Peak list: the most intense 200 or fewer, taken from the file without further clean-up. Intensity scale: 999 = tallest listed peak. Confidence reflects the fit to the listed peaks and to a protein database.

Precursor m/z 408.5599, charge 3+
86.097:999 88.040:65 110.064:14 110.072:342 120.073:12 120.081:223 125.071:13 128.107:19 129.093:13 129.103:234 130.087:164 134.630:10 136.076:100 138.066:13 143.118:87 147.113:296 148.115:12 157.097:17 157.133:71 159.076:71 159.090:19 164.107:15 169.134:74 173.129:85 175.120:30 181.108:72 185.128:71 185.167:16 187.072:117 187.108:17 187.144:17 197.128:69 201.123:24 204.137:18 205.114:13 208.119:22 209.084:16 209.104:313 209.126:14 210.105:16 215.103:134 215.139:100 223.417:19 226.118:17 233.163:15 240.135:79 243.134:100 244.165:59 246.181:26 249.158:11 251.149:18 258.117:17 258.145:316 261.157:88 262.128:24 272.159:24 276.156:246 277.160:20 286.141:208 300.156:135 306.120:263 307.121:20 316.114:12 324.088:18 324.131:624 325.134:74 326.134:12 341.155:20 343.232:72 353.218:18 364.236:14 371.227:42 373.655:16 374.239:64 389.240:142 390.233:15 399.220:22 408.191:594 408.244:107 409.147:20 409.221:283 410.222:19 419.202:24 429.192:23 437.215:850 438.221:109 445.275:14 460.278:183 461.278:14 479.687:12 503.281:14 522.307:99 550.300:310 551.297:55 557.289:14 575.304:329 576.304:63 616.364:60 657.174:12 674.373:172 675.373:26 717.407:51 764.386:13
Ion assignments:
147.11  y1 +K
276.16  y2 +E
389.24  y3 +L
460.28  y4 +A
575.30  y5 +D
674.37  y6 +V
209.10  b2 +HA
324.13  b3 +D
437.22  b4 +I
550.30  b5 +L
129.10  y1-H2O
130.09  y1-NH3
258.15  y2-H2O
371.23  y3-H2O
557.29  y5-H2O
306.12  b3-H2O
419.20  b4-H2O
181.11  a2
409.22  a4
522.31  a5
157.13  internal-AL-CO
159.08  internal-AD-CO
185.13  internal-AL
187.07  internal-AD
187.11  internal-VD-CO
215.10  internal-VD
215.14  internal-LE-CO
243.13  internal-LE
286.14  internal-VDA
300.16  internal-ADI
86.10  imm L/I
88.04  imm D
110.07  imm H
148.12  y1 iso1
210.11  b2 iso1
277.16  y2 iso1
307.12  b3-H2O iso1
325.13  b3 iso1
410.22  a4 iso1
438.22  b4 iso1
461.28  y4 iso1
576.30  y5 iso1
675.37  y6 iso1
ID: HADILVDALEK (99%)
Chemical formula: C54H90N14O18 | Calculated mass: 1222.6558 Da | Precursor mass error: +1.7 ppm | Backbone bonds with an ion: 9 of 10 | From protein: 4-aminobutyrate aminotransferase (SMACR_01953, A0A8S8ZN27) | Protein positions: 500-510 | Taxon: Sordaria macrospora | Order taken from the database: H1-A2

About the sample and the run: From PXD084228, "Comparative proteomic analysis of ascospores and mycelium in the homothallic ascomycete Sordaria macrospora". Taxonomy: Sordaria macrospora. Sample conditions: genotype: wild type; medium: SWG medium. Cleavage enzyme: trypsin. Recorded with HCD fragmentation (instrument: Q Exactive HF).